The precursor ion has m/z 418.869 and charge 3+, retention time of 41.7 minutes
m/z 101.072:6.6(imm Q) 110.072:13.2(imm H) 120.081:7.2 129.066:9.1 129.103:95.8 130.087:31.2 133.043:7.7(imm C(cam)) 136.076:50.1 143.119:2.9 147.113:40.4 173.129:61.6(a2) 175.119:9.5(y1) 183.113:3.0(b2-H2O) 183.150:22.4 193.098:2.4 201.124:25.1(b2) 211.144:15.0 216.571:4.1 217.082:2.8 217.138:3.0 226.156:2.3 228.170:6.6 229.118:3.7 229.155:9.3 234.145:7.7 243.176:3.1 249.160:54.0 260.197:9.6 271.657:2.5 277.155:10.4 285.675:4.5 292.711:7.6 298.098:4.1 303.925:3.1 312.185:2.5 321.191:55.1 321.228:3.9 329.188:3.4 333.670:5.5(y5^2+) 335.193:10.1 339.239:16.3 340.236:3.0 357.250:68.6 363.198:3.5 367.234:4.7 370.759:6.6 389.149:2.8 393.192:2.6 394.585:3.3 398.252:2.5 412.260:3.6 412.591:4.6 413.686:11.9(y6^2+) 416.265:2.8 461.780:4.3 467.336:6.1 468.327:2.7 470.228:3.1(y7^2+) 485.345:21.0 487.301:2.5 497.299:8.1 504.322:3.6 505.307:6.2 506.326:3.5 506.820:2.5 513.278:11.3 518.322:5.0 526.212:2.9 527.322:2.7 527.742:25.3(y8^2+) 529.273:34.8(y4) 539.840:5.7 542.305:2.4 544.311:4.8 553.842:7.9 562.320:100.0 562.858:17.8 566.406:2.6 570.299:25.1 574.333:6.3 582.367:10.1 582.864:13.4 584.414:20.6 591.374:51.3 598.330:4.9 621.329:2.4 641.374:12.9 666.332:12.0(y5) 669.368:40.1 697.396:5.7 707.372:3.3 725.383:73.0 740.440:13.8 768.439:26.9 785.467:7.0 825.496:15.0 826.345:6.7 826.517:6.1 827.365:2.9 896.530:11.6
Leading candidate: SLDIC[Carbamidomethyl]HPQER, probability 0.90
Mods: carbamidomethylation on C5 | Chemical formula: C51H83N17O18S | Neutral mass: 1253.585 Da
Probable second peptide in the scan: AGIRDGVVKPLK [z=3] - 129.066 -> b2 | 147.113 -> y1 | 260.197 -> y2 | 357.250 -> y3 | 398.252 -> b4 | 485.345 -> y4 | 513.278 -> b5 | 570.299 -> b6 | 584.414 -> y5 | 669.368 -> b7 | 768.439 -> b8 | 896.530 -> b9

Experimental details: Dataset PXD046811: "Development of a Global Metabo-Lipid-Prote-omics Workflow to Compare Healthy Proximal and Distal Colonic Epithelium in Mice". Origin (species): Mus musculus. Sample conditions: genotype: wild type; health: healthy. Digest: trypsin. Data were collected with HCD fragmentation on Q Exactive HF-X.